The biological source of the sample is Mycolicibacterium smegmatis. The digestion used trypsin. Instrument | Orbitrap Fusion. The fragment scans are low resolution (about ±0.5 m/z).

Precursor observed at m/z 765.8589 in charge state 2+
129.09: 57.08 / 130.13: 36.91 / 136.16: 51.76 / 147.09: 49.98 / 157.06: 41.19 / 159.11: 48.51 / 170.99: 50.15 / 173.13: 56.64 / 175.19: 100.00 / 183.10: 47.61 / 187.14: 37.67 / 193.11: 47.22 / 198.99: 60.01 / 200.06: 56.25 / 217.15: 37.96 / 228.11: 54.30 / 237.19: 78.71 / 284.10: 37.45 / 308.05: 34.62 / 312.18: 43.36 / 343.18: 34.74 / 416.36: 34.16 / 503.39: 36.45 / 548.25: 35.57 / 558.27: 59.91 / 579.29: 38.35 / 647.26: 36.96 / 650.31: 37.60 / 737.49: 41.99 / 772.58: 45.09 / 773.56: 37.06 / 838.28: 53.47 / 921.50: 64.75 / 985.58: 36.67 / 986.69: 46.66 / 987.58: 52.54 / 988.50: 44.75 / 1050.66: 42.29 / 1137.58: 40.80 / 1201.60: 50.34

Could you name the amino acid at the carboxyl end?
Arginine (R).

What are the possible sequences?
ESLSEFTSAVAM(+15.99)SR
Probability: 0.99

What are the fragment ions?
{"y1-H2O": 157.06, "y1": 175.19, "b2": 217.15, "b3-H2O": 312.18, "y5": 579.29, "y6": 650.31, "y7": 737.49, "y8": 838.28, "y9": 985.58, "y11": 1201.60}

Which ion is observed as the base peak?
That peak, m/z 175.19, is y1: the last residue (R), charge 1+.

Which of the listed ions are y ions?
y1, y5, y6, y7, y8, y9 and y11.

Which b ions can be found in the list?
b2.

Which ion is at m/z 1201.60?
m/z 1201.60 is labelled y11, which refers to the last 11 residues (SEFTSAVAMSR), charge 1+.